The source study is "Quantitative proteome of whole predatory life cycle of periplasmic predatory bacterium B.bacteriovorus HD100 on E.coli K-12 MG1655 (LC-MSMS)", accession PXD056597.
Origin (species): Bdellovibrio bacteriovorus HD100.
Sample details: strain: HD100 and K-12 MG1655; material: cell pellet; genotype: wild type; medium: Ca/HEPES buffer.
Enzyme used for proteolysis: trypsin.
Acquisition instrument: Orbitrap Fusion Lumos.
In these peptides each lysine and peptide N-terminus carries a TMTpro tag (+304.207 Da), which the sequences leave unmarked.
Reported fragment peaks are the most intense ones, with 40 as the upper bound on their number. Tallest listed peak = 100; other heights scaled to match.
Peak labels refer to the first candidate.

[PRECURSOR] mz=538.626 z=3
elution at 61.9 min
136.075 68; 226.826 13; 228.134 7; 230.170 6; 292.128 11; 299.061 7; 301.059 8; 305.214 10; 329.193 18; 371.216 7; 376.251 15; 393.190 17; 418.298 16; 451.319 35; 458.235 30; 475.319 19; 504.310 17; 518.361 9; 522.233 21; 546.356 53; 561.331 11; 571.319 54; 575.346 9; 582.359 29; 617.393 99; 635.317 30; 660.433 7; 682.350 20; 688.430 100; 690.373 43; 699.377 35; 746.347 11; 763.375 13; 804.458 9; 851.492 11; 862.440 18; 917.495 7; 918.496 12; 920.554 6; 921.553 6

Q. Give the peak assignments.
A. 136.075 imm. Y | 292.128 int YQ | 305.214 cleaved tag | 329.193 y3-CH4SO | 393.190 y3 | 418.298 b1 | 458.235 y4-CH4SO | 475.319 b2 | 518.361 a3 | 522.233 y4 | 546.356 b3 | 571.319 y5-CH4SO | 617.393 b4 | 635.317 y5 | 660.433 a5 | 688.430 b5 | 699.377 y6-CH4SO | 746.347 y6-NH3 | 763.375 y6 | 851.492 b6 | 862.440 y7-CH4SO

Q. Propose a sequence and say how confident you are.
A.
1. IGAAAYQLEAM[Oxidation]R - firm

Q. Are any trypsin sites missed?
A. No.

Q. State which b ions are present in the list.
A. b1, b2, b3, b4, b5 and b6.

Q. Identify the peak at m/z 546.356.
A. The peak at m/z 546.356 is b3: the first 3 residues (IGA), charge 1+.